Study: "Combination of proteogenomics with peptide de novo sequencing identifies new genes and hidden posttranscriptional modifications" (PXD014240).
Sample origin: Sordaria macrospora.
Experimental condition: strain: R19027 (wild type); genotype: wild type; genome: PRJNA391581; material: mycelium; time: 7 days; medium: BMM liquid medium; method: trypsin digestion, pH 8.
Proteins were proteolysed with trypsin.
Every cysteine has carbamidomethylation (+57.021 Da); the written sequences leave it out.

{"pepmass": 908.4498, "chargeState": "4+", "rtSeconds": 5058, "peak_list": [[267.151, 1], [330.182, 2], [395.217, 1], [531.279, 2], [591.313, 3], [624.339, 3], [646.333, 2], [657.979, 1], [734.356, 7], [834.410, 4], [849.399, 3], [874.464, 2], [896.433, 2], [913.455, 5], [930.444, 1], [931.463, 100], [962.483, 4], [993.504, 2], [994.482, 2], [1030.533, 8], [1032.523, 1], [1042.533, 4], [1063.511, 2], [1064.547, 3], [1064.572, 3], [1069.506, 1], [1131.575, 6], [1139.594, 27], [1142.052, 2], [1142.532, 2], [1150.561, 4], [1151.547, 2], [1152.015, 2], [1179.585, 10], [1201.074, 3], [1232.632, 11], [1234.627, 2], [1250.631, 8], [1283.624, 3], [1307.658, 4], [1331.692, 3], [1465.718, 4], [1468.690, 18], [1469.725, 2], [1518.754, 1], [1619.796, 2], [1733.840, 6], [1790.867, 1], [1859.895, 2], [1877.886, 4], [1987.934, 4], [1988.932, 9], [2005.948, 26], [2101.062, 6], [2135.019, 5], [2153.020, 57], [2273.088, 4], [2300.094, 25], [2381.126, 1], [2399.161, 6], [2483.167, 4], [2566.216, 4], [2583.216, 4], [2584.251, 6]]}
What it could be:
- HTRPGLLSMAN(deam)AGPNTNGSQFFVTTVPTSWLDGR: 95%
Calculated monoisotopic mass: 3629.7685 Da | Mass error: +0.4 ppm | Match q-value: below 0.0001 | Observed mass: 3629.770 Da | Residues whose order the peaks leave open: H1-R3, P4-A10, P14-N15, T28-S29, W30-R34
Ion assignments:
- y5, 646.333
- y7, 834.410
- y8, 931.463
- y9, 1030.533
- y10, 1131.575
- y11, 1232.632
- y12, 1331.692
- y22, 2381.126
- b3, 395.217
- b10, 1064.572
- b11, 1179.585
- b12, 1250.631
- b13, 1307.658
- b15, 1518.754
- b16, 1619.796
- b17, 1733.840
- b18, 1790.867
- b19, 1877.886
- b20, 2005.948
- b21, 2153.020
- b22, 2300.094
- b22^2, 1150.561
- b23, 2399.161
- y8-H2O, 913.455
- b5-H2O, 531.279
- b19-H2O, 1859.895
- b19-H2O^2, 930.444
- b20-H2O, 1987.934
- b20-NH3, 1988.932
- b20-H2O^2, 994.482
- b21-H2O, 2135.019
- b22-NH3^2, 1142.052
- b24-NH3, 2483.167
- b25-H2O, 2583.216
- b25-NH3, 2584.251